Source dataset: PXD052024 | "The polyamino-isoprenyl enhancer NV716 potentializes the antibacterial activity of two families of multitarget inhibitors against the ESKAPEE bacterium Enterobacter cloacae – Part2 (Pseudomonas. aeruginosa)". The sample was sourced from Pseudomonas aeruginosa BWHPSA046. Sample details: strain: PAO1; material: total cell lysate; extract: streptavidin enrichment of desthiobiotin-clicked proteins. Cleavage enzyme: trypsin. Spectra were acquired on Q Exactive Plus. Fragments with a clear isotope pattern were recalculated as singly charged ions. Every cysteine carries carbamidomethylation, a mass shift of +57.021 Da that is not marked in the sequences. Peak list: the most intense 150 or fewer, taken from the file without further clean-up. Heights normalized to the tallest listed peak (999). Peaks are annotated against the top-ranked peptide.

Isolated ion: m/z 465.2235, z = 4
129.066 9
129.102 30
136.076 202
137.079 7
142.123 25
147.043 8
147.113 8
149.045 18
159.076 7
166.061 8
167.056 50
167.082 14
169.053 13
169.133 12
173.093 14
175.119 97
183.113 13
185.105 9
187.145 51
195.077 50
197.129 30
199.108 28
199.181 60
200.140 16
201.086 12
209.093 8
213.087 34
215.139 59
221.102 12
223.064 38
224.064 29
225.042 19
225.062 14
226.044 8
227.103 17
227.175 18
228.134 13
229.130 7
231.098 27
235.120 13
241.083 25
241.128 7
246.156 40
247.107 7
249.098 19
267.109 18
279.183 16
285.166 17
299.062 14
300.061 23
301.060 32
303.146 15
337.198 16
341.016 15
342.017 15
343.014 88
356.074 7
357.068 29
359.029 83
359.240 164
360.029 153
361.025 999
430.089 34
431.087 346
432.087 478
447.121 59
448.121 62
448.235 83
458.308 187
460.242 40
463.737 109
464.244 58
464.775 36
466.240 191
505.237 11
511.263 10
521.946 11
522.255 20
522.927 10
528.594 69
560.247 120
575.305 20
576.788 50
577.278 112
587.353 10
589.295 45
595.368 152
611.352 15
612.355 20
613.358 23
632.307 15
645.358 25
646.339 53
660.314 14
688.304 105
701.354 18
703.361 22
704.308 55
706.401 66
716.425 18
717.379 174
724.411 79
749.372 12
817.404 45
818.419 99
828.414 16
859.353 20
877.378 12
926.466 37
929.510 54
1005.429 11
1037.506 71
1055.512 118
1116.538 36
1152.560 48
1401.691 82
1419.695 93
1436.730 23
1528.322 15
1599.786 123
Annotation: 175.119 y1 +R, 246.156 y2 +A, 359.240 y3 +I, 458.308 y4 +V, 595.368 y5 +H, 724.411 y6 +E, 926.466 y8 +SD, 1055.512 y9 +E, 1152.560 y10 +P, 576.788 y10²⁺, 1436.730 y12 +RQ, 1599.786 y13 +Y, 229.130 y2-NH3, 706.401 y6-H2O, 1037.506 y9-H2O, 632.307 y11-NH3²⁺, 1419.695 y12-NH3, 241.083 b2-H2O, 560.247 b4-H2O, 688.304 b5-H2O, 231.098 a2, 511.263 int(RQPE), 136.076 imm Y, 137.079 imm Y M+1
Assignment: EEYRQPESDEHVIAR, probability 99%
Mods: none; Theoretical neutral mass: 1856.8653 Da; Mass error: -0.2 ppm; Matched intensity: 27%; Cleavages seen: 11 of 14; Observed mass: 1856.865 Da; Order taken from the database: R4-Q5, S8-D9